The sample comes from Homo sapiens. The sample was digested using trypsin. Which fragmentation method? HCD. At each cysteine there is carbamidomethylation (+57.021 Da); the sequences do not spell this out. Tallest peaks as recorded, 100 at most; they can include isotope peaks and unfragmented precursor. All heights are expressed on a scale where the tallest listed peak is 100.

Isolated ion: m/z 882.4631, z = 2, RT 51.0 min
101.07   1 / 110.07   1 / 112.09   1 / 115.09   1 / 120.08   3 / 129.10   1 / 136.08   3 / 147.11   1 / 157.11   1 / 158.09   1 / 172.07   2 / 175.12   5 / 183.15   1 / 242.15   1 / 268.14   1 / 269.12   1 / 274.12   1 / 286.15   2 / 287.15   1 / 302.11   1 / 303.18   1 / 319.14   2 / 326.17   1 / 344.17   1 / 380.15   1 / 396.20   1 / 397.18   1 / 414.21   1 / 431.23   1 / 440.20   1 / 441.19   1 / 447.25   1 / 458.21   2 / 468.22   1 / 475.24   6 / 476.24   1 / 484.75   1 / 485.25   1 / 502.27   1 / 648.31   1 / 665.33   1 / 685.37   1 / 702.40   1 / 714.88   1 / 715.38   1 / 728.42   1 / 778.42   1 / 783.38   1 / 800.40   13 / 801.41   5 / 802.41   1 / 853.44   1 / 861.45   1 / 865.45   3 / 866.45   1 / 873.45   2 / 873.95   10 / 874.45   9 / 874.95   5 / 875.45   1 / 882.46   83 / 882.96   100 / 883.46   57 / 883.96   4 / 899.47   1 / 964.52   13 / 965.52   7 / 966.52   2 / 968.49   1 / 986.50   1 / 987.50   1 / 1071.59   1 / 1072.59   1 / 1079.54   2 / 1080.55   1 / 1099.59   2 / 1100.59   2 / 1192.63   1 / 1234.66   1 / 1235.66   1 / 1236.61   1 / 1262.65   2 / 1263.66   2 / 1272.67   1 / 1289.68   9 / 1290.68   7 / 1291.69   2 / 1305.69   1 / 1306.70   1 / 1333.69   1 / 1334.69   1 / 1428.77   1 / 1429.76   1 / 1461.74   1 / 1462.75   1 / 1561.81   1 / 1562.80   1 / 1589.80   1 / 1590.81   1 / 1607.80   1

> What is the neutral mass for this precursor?
The neutral mass is 1762.912 Da, from (m/z − 1.00728) × 2.

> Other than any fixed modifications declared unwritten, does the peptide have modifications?
No, none to report.

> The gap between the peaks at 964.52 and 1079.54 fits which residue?
The step is 115.02; aspartate (D) has residue mass 115.03 and matches it.

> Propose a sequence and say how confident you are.
1. NGFRPLDVSLYAQQR (99%)

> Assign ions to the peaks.
175.12 y1 +R; 303.18 y2 +Q; 431.23 y3 +Q; 502.27 y4 +A; 665.33 y5 +Y; 778.42 y6 +L; 865.45 y7 +S; 964.52 y8 +V; 1079.54 y9 +D; 1192.63 y10 +L; 1289.68 y11 +P; 172.07 b2 +NG; 319.14 b3 +F; 475.24 b4 +R; 685.37 b6 +PL; 800.40 b7 +D; 899.47 b8 +V; 986.50 b9 +S; 1099.59 b10 +L; 1262.65 b11 +Y; 1333.69 b12 +A; 1461.74 b13 +Q; 1589.80 b14 +Q; 157.11 y1-H2O; 158.09 y1-NH3; 286.15 y2-NH3; 414.21 y3-NH3; 485.25 y4-NH3; 648.31 y5-NH3; 1272.67 y11-NH3; 714.88 y12-NH3 2+; 302.11 b3-NH3; 458.21 b4-NH3; 783.38 b7-NH3; 968.49 b9-H2O; 484.75 b9-H2O 2+; 447.25 a4; 1071.59 a10; 1234.66 a11; 1305.69 a12; 1561.81 a14; 873.45 p-H2O 2+; 873.95 p-NH3 2+; 882.46 p 2+; 326.17 int(PLD); 101.07 Q immonium; 112.09 R-NH3 immonium; 120.08 F immonium; 136.08 Y immonium; 476.24 b4 isotope; 715.38 y12-NH3 2+ isotope; 801.41 b7 isotope; 802.41 b7 2nd isotope; 866.45 y7 isotope; 874.45 p-NH3 2+ isotope; 874.95 p-NH3 2+ 2nd isotope; 875.45 p-NH3 2+ 3rd isotope; 882.96 p 2+ isotope; 883.46 p 2+ 2nd isotope; 883.96 p 2+ 3rd isotope; 965.52 y8 isotope; 966.52 y8 2nd isotope; 987.50 b9 isotope; 1072.59 a10 isotope; 1080.55 y9 isotope; 1100.59 b10 isotope; 1235.66 a11 isotope; 1263.66 b11 isotope; 1290.68 y11 isotope; 1291.69 y11 2nd isotope; 1306.70 a12 isotope; 1334.69 b12 isotope; 1462.75 b13 isotope; 1590.81 b14 isotope

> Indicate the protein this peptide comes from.
La-related protein 4B (LARP4B, Q92615), residues 322 to 336.

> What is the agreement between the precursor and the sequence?
The calculated m/z equals 882.4630; accordingly, the error equals +0.1 ppm.

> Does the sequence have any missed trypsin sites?
None present.